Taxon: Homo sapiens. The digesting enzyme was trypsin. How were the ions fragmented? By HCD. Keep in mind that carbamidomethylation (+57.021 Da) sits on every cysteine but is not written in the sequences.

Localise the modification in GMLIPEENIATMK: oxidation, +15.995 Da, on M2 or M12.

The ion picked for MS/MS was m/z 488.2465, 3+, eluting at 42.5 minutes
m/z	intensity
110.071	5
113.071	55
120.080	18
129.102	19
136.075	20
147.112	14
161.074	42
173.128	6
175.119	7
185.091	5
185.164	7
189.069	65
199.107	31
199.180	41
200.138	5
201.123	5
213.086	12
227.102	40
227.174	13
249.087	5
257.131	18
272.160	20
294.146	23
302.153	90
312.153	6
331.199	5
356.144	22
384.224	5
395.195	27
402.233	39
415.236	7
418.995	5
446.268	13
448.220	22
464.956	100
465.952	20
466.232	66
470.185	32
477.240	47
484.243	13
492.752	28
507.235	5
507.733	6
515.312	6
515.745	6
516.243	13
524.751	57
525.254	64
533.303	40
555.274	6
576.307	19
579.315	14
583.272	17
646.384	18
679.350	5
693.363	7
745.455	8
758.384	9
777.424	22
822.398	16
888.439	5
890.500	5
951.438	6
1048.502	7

The peptide is GMLIPEENIATM[+15.9949]K; the site is M12. Ion evidence (b2 at 189.069, b3 at 302.153 and y4 at 466.232) fits M12, not M2.

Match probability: 99%
Explained peaks: 129.102 [y1-H2O], 147.112 [y1], 161.074 [a2], 189.069 [b2], 294.146 [y2], 302.153 [b3], 331.199 [y3-CH4SO], 356.144 [internal PEE], 395.195 [y3], 402.233 [y4-CH4SO], 415.236 [b4], 448.220 [y4-H2O], 466.232 [y4], 470.185 [internal PEEN], 492.752 [y9-CH4SO^2], 515.745 [y9-H2O^2], 516.243 [y9-NH3^2], 524.751 [y9^2], 525.254 [y9^2 isotope], 579.315 [y5], 583.272 [internal PEENI], 693.363 [y6], 822.398 [y7], 951.438 [y8], 1048.502 [y9]